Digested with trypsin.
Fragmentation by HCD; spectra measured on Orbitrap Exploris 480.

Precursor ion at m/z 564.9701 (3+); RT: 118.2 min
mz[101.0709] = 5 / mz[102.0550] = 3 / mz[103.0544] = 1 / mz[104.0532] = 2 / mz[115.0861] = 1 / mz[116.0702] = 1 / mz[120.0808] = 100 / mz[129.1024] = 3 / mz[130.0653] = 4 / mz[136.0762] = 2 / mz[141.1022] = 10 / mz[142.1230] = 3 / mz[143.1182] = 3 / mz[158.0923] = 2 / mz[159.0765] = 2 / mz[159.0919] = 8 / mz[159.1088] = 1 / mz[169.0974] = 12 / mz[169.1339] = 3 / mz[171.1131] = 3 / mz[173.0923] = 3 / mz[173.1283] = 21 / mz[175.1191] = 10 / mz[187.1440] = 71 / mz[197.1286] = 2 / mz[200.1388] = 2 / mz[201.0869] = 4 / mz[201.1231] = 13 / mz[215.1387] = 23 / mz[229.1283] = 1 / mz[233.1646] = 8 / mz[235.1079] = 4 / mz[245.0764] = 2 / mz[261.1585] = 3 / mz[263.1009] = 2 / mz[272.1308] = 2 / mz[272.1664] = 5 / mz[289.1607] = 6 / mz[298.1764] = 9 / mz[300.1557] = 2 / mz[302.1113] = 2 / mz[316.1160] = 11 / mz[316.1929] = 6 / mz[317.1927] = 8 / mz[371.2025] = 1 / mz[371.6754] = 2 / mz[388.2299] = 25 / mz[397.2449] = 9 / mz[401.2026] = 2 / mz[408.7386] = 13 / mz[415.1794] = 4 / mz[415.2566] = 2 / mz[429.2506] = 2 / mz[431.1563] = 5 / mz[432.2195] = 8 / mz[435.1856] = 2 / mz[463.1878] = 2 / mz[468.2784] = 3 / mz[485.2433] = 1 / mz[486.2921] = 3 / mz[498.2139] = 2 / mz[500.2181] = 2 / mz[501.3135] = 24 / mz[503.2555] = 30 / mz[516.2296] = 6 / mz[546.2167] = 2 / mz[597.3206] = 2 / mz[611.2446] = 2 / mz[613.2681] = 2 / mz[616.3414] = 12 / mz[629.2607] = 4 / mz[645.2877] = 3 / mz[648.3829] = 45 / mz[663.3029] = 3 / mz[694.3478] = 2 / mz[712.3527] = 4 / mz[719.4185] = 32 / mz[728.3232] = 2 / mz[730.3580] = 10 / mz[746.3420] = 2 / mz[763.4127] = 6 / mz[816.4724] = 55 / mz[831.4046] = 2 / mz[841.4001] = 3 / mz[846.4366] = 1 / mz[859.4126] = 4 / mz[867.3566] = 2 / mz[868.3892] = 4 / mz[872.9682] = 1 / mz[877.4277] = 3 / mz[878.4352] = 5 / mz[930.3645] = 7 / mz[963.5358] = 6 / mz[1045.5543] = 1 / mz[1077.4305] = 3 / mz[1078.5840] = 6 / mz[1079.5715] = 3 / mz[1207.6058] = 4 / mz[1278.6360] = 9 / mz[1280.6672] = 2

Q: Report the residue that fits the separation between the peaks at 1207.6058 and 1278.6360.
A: Between the peaks lies a gap of 71.0302, matching alanine (A), for which the residue mass is 71.0371.

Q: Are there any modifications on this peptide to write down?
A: Negative.

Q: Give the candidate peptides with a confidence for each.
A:
1) TITVAEDFPAFIVNR (secure, 99%)

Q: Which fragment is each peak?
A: {"Imm-E": 102.0550, "Imm-F": 120.0808, "internal-PA-CO": 141.1022, "internal-VA-CO": 143.1182, "y1-NH3": 158.0923, "internal-PA": 169.0974, "internal-VA": 171.1131, "internal-AE-CO": 173.0923, "internal-TV-CO": 173.1283, "y1": 175.1191, "a2": 187.1440, "b2-H2O": 197.1286, "internal-AE": 201.0869, "internal-TV": 201.1231, "b2": 215.1387, "internal-FI-CO": 233.1646, "internal-DF-CO": 235.1079, "internal-ED": 245.0764, "internal-FI": 261.1585, "internal-DF": 263.1009, "y2-NH3": 272.1308, "y2": 289.1607, "b3-H2O": 298.1764, "internal-VAE": 300.1557, "internal-AED": 316.1160, "y3-NH3": 371.2025, "y3": 388.2299, "b4-H2O": 397.2449, "internal-TVAE": 401.2026, "y7++": 408.7386, "internal-VAED": 415.1794, "b4": 415.2566, "internal-PAFI": 429.2506, "b5-H2O": 468.2784, "b5": 486.2921, "y4": 501.3135, "b6-H2O": 597.3206, "y5": 648.3829, "b7-H2O": 712.3527, "y6": 719.4185, "b7": 730.3580, "y7": 816.4724, "b8-H2O": 859.4126, "b8": 877.4277, "y8": 963.5358, "y10": 1207.6058, "y11": 1278.6360}
Looks chimeric with: M(+15.99)PDAPTWDFIADAAR (3+, m/z 564.93): y3 317.1927, b4 431.1563, y4 432.2195, y5 503.2555, y6 616.3414, b6 629.2607, y7 763.4127, y8 878.4352, b8 930.3645, b9 1077.4305